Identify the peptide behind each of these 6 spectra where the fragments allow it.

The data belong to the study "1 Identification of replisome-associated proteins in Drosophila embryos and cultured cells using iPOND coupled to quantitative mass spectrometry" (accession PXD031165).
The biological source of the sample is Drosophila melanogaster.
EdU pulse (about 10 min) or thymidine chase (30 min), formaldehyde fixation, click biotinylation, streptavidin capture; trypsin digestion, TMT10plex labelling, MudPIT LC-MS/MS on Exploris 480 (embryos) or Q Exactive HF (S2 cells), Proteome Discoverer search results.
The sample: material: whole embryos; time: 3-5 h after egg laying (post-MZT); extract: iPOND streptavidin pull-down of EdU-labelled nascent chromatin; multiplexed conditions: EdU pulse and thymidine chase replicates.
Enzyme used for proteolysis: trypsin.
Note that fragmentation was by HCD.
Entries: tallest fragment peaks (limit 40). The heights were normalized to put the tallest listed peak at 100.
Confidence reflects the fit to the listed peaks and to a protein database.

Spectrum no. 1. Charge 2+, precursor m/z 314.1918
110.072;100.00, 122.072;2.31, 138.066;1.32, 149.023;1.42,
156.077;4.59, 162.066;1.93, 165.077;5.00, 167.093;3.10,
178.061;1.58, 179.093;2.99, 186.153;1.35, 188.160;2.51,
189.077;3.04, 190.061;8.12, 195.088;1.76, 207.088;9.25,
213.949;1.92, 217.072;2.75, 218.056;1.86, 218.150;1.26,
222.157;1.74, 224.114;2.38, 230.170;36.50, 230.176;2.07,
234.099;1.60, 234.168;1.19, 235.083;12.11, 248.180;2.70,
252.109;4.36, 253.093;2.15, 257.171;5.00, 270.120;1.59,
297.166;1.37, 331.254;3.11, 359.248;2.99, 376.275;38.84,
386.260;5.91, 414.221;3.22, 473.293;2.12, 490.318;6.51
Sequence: unassigned
Neutral mass: 626.369 Da

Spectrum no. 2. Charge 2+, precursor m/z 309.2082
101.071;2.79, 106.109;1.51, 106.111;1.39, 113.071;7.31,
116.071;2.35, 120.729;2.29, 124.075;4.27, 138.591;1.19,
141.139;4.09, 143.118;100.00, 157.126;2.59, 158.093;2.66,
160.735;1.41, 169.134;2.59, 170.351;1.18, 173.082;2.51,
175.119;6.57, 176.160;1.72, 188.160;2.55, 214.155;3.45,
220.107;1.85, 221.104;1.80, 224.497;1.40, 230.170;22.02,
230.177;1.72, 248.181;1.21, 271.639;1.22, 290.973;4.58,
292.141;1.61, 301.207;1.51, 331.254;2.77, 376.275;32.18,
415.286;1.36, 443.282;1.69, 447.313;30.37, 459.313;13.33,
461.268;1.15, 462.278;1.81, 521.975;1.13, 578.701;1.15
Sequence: unassigned
Neutral mass: 616.402 Da

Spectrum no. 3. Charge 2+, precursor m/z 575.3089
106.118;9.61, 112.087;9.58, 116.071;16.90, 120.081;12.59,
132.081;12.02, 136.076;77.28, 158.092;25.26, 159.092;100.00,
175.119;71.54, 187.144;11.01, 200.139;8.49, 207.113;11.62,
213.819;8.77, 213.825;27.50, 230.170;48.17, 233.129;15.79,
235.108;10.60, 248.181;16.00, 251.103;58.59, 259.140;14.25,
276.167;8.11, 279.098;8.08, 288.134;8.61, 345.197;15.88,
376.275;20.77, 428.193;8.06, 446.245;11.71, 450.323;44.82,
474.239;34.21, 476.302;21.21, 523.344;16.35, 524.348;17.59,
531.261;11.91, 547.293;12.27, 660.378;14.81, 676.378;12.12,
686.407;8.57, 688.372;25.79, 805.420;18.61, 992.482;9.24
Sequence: (tmt)-DETLWTR
Assignment confidence: more likely than not
Neutral mass: 1148.603 Da
Annotation:
175.119 y1 +R
276.167 y2 +T
676.378 y5 +TLW
805.420 y6 +E
345.197 b1 +(tmt)-D
474.239 b2 +E
688.372 b4 +TL
158.092 y1-NH3
259.140 y2-NH3
446.245 a2
547.293 a3
660.378 a4
112.087 R-NH3 immonium
159.092 W immonium
230.170 cleaved tag

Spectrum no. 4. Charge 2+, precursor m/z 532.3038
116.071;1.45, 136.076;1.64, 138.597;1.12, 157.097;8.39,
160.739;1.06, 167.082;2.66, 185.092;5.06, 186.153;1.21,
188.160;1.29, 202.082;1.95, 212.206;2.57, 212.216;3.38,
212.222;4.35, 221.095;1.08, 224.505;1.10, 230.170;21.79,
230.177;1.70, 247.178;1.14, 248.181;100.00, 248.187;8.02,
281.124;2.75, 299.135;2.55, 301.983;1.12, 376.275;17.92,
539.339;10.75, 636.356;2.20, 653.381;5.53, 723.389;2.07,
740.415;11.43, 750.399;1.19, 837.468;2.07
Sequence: (ac)-ALPSNYK(tmt)
Assignment confidence: highly likely
PTMs: acetylation on the N-terminus and a TMT 6/10/11-plex tag on K7 | Elemental formula: C46[13C]4H79N10[15N]O14 | Cleavages seen: 5 of 6 | Species: Drosophila melanogaster | Neutral mass: 1062.593 Da | Order taken from the database: A1-L2
Annotation:
376.275 y1 +K(tmt)
539.339 y2 +Y
653.381 y3 +N
740.415 y4 +S
837.468 y5 +P
636.356 y3-NH3
723.389 y4-NH3
281.124 int(PSN-H2O)
299.135 int(PSN)
136.076 Y immonium
230.170 cleaved tag

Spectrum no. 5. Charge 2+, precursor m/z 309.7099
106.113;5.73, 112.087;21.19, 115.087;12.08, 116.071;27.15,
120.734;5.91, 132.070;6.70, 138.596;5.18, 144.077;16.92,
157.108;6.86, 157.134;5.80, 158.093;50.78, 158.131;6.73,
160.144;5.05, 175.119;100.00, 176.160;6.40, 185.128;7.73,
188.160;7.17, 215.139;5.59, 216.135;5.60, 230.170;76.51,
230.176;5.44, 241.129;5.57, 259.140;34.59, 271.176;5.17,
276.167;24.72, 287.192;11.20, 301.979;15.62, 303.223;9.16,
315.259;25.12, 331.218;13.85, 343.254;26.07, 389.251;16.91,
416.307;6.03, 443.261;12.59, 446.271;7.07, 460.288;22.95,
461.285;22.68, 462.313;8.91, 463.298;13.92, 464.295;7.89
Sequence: unidentified
Neutral mass: 617.405 Da

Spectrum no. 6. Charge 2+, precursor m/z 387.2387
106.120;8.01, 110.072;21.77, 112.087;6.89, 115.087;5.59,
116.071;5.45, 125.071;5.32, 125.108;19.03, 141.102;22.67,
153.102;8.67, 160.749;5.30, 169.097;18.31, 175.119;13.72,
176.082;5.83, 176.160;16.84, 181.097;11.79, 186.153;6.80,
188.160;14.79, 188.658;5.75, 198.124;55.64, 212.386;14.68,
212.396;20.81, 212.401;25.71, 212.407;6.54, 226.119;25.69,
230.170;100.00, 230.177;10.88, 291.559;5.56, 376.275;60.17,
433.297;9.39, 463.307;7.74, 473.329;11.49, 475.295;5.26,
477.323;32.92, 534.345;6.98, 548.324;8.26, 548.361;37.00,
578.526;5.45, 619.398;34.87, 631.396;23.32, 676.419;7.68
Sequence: no reliable match
Neutral mass: 772.463 Da